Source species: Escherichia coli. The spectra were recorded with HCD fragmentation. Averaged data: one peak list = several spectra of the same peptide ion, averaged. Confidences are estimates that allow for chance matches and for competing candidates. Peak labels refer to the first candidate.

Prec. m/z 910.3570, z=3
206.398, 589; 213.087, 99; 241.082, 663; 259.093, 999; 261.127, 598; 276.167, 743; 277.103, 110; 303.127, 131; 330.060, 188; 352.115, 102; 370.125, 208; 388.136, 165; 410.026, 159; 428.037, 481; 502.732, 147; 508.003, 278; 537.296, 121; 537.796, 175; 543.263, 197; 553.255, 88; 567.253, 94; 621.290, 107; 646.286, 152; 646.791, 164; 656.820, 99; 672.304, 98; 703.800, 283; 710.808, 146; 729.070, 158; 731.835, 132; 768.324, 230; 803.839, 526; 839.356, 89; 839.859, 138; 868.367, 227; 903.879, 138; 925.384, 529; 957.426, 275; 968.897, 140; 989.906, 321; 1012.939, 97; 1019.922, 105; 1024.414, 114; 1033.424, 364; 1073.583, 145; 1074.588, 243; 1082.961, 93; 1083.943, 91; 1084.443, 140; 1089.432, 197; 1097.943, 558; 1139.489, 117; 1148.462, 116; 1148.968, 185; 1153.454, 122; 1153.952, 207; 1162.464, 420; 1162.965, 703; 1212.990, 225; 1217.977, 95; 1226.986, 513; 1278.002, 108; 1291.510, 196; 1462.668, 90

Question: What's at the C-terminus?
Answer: E, glutamate.

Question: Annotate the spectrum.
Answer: 259.09 is y2-H2O, 277.10 is y2, 388.14 is y3-H2O, 502.73 is b8++, 543.26 is b4, 553.26 is b9++, 646.29 is b11++, 646.79 is b11++ iso1, 703.80 is b12++, 803.84 is b14++, 839.36 is b15++, 839.86 is b15++ iso1, 925.38 is b17++, 968.90 is b18++, 1024.41 is b19-H2O++, 1033.42 is b19++, 1089.43 is b20-NH3++, 1097.94 is b20++, 1153.45 is b21-H2O++, 1153.95 is b21-NH3++, 1162.46 is b21++, 1162.97 is b21++ iso1, 1217.98 is b22-H2O++, 1226.99 is b22++, 1291.51 is b23++

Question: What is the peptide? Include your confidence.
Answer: RRDDFANETADDAEAGDSEEEEEE
Conf.: 0.99

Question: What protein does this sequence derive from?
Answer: Small ribosomal subunit protein bS6 (rpsF, P02358), residues 112 to 135.

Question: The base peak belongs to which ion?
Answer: Peak m/z 259.093 -> y2-H2O: the last 2 residues (EE), charge 1+ after loss of water.